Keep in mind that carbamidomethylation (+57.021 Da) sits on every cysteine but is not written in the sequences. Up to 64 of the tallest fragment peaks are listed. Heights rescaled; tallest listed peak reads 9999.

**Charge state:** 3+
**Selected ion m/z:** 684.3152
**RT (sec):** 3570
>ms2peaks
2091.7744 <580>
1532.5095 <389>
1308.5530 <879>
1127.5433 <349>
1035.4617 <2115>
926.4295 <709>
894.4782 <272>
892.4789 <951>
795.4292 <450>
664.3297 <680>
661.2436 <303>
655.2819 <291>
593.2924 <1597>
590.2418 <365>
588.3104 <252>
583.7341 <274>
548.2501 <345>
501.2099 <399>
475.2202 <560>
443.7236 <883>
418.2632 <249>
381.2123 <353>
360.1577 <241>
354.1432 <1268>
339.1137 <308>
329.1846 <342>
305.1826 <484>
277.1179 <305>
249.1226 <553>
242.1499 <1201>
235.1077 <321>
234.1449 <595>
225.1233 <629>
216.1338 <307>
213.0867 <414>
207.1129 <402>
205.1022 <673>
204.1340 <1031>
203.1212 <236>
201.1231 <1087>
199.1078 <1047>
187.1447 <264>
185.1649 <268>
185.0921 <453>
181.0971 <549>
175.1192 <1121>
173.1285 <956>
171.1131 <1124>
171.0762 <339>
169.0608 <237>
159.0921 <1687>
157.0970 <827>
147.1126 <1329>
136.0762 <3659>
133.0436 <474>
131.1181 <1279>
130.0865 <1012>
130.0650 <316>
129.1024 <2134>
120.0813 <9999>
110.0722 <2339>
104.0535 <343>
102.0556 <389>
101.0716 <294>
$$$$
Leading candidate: SEHFCYTSFPTFELTGK
Match probability: 0.99
Modifications: only the fixed ones
Calculated monoisotopic mass: 2049.9142 Da
Precursor error: +4.6 ppm
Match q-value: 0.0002
Protein: Glycerate dehydrogenase (HMPREF9195_02296, A0AA87TE26)
Location: 132-148
Order not fixed by the main ion series: S1-H3, Y6-F9, T11-E13
Assignments:
- Imm-E, 102.0556
- Imm-H, 110.0722
- Imm-F, 120.0813
- y1-18, 129.1024
- y1-17, 130.0865
- Imm-C(cam), 133.0436
- Imm-Y, 136.0762
- y1, 147.1126
- int. PT-28, 171.1131
- int. PT-18, 181.0971
- int. PT, 199.1078
- y4-17^2, 201.1231
- y2, 204.1340
- int. SF-28, 207.1129
- int. SF, 235.1077
- int. TF, 249.1226
- int. FE, 277.1179
- y3, 305.1826
- b3, 354.1432
- y4, 418.2632
- int. PTFE, 475.2202
- b4, 501.2099
- b5, 661.2436
- y7, 795.4292
- y8, 892.4789
Apparently also in the isolation window: LQSLFDAPDFSK [z=2] - y2 234.1449, b2 242.1499, b3 329.1846, y3 381.2123, y5 593.2924, y6 664.3297, y8 926.4295

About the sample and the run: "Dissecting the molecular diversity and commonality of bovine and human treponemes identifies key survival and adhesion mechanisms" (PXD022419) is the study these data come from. Digestion of the proteins employed trypsin. Source instrument: Q Exactive.